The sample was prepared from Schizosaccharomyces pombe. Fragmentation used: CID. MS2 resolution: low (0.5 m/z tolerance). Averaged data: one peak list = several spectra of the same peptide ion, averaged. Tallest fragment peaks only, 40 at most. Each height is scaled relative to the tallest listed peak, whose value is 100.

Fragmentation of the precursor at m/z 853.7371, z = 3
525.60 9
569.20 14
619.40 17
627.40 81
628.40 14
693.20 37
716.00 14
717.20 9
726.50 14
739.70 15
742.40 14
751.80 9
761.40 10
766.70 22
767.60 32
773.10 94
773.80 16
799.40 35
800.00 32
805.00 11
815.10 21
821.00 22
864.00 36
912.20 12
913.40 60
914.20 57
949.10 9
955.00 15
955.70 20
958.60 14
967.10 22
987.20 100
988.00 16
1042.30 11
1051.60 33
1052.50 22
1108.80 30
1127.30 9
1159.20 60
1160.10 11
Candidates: {"EITNEM(ox)VENVM(ox)STHWVPQNIR": "99%"}
Modifications: oxidation on M6 and oxidation on M11
Formula: C108H171N31O37S2
Backbone bonds with an ion: 12 of 20
Taxon: Schizosaccharomyces pombe
Peak labels:
525.60 9 unassigned
569.20 14 b5-H2O
619.40 17 y10 2+
627.40 81 y5
628.40 14 y5 M+1
693.20 37 y11 2+
716.00 14 unassigned
717.20 9 unassigned
726.50 14 y6
739.70 15 y18 3+
742.40 14 y12 2+
751.80 9 unassigned
761.40 10 unassigned
766.70 22 unassigned
767.60 32 unassigned
773.10 94 y19 3+
773.80 16 unassigned
799.40 35 y13 2+
800.00 32 unassigned
805.00 11 unassigned
815.10 21 unassigned
821.00 22 unassigned
864.00 36 y14 2+
912.20 12 unassigned
913.40 60 y15 2+
914.20 57 unassigned
949.10 9 unassigned
955.00 15 unassigned
955.70 20 unassigned
958.60 14 unassigned
967.10 22 b16 2+
987.20 100 y16 2+
988.00 16 unassigned
1042.30 11 unassigned
1051.60 33 y17 2+
1052.50 22 unassigned
1108.80 30 y18 2+
1127.30 9 unassigned
1159.20 60 y19 2+
1160.10 11 unassigned